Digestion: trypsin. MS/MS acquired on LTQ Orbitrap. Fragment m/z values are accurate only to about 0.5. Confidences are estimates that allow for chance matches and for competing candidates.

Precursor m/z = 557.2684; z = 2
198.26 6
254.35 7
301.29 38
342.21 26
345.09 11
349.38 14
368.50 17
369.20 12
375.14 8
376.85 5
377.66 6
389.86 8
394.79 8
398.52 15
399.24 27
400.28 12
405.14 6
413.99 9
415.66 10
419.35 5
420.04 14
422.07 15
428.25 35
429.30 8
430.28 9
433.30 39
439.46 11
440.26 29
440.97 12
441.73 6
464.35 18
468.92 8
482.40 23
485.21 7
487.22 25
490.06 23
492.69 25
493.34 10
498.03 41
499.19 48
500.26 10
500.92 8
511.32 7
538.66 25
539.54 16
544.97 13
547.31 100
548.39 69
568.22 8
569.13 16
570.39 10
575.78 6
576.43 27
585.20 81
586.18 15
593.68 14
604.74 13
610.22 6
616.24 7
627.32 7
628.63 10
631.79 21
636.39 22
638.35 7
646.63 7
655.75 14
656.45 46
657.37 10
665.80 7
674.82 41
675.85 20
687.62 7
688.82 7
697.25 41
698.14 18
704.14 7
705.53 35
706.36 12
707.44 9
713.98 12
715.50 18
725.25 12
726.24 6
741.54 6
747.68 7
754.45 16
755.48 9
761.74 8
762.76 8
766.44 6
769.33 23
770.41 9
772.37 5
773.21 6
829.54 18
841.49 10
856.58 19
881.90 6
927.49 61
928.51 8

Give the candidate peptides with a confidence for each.
SVASLASVGS(ph)R (high)

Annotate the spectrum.
y3-H3PO4 at 301.29, y2 at 342.21, b4 at 345.09, y3 at 399.24, b5-H2O at 440.26, y5-H3PO4 at 487.22, y4 at 498.03, b6-H2O at 511.32, y5 at 585.20, y5 13C at 586.18, b7 at 616.24, y6-H2O at 638.35, y6 at 656.45, y6 13C at 657.37, b8 at 715.50, b9-H2O at 754.45, b9-H2O 13C at 755.48, y7 at 769.33, y7 13C at 770.41, b9 at 772.37, y9-H3PO4 at 829.54, b10-H3PO4 at 841.49, y8 at 856.58, y9 at 927.49